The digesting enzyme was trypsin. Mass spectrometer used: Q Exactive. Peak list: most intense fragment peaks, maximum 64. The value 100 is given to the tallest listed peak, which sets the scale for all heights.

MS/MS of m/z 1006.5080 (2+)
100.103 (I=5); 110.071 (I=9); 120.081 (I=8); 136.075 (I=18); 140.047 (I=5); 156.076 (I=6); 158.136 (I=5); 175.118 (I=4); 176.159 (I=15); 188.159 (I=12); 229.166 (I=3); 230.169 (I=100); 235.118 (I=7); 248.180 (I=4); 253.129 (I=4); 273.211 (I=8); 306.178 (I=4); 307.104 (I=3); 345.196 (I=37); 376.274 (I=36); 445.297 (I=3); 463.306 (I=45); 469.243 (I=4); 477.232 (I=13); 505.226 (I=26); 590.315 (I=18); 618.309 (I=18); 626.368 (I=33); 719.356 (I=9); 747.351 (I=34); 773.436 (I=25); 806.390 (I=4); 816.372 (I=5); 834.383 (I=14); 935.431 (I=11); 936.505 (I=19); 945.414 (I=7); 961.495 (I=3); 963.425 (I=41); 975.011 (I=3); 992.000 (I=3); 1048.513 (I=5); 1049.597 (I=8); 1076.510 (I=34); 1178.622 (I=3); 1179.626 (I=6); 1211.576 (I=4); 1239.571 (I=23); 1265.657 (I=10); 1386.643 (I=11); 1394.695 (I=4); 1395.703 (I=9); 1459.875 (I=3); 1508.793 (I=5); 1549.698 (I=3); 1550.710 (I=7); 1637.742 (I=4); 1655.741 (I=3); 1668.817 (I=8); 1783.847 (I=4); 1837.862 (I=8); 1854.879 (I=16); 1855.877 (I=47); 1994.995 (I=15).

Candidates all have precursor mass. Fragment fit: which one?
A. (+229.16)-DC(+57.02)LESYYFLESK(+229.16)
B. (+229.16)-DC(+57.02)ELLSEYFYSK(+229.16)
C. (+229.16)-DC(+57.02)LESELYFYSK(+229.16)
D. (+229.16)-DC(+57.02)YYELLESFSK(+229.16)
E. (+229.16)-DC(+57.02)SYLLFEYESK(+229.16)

Which one? C, (+229.16)-DC(+57.02)LESELYFYSK(+229.16).

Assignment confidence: very strong, 99%
Identified fragments:
ion	m/z
imm. F	120.081
imm. Y	136.075
whole tag	230.169
b1	345.196
y1	376.274
y2-H2O	445.297
y2	463.306
a2	477.232
b2	505.226
a3	590.315
b3	618.309
y3	626.368
a4	719.356
b4	747.351
y4	773.436
a5	806.390
b5-H2O	816.372
b5	834.383
a6	935.431
y5	936.505
b6-H2O	945.414
b6	963.425
a7	1048.513
b7	1076.510
y7	1178.622
a8	1211.576
b8	1239.571
y8	1265.657
b9	1386.643
y9	1394.695
b10	1549.698